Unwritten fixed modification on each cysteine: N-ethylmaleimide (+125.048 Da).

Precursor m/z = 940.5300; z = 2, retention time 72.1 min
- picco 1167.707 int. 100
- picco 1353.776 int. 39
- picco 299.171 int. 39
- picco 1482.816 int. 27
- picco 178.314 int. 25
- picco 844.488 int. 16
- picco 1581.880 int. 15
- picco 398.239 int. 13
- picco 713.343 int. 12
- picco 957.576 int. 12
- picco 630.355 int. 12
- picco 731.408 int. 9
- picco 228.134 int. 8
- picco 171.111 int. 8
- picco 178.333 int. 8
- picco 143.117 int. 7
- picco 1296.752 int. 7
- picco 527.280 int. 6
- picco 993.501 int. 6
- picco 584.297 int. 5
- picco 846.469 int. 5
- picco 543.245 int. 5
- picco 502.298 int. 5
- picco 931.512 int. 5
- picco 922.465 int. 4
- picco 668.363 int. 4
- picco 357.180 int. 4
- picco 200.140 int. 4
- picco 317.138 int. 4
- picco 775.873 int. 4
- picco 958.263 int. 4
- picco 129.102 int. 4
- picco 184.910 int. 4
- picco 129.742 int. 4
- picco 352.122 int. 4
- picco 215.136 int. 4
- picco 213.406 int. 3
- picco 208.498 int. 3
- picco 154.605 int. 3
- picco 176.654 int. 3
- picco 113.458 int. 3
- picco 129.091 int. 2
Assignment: AVQVEGQ(deam)PIILTGAGALNK
How sure: 0.99
Mods: deamidation on Q7
Chemical formula: C83H142N22O27
Error: +2.1 ppm
Intensity explained: 79%
Bond coverage: 11 of 18
Neutral mass: 1879.045 Da
Residues the ladder does not order: A1-V2, P8-I9, G13-A14, G15-K19
Ions assigned: 129.102 (y1-H2O), 143.117 (a2), 171.111 (b2), 200.140 (internal VQ-CO), 215.136 (internal LT), 228.134 (internal VQ), 299.171 (b3), 398.239 (b4), 502.298 (y5), 527.280 (b5), 584.297 (b6), 630.355 (y7), 713.343 (b7), 731.408 (y8), 844.488 (y9), 846.469 (y17-H2O++), 931.512 (p-H2O++), 957.576 (y10), 1167.707 (y12), 1296.752 (y13), 1353.776 (y14), 1482.816 (y15), 1581.880 (y16)

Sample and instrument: The study's record names Yarrowia lipolytica and Rhodotorula toruloides. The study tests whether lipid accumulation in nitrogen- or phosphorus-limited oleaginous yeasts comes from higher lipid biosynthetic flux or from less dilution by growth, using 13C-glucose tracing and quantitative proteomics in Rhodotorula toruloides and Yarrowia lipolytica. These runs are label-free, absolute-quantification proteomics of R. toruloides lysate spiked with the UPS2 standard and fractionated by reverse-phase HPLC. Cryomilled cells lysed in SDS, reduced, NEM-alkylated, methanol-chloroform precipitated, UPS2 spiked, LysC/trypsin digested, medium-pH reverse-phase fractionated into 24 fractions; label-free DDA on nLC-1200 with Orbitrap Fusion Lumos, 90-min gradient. Sample conditions: strain: IFO0880; material: cells; method: label-free data-dependent acquisition, Orbitrap Fusion Lumos. Proteins were digested with trypsin. Which fragmentation method? HCD.